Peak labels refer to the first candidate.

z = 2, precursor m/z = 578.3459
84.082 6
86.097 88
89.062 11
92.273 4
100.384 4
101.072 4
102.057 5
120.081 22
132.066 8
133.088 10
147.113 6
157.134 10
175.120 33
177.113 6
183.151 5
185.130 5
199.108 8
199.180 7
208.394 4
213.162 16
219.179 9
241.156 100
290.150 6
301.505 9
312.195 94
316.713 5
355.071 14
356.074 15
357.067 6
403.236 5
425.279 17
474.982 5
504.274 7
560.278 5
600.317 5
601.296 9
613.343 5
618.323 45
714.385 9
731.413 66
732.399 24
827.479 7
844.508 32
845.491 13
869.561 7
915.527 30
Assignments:
y1+: 175.120
y2+: 290.150
y3+: 403.236
y4+: 504.274
y5+: 618.323
y6+: 731.413
y7+: 844.508
y8+: 915.527
b2+: 241.156
b3+: 312.195
b4+: 425.279
y5-H2O+: 600.317
y5-NH3+: 601.296
y6-NH3+: 714.385
y7-NH3+: 827.479
a2+: 213.162
internal AL-CO: 157.134
internal AL: 185.130
immonium L/I: 86.097
Candidates:
  [Formyl]-LVALLNTLDR (probable, 90%)
Error: +9.8 ppm | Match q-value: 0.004 | Precursor neutral mass: 1154.677 Da

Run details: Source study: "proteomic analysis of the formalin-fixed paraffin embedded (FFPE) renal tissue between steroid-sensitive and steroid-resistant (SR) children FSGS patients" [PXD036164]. Sample species: Homo sapiens. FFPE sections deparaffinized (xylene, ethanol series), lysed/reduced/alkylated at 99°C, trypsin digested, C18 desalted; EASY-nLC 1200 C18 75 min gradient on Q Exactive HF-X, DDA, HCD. Digestion of the proteins employed trypsin. The spectra were recorded with HCD fragmentation.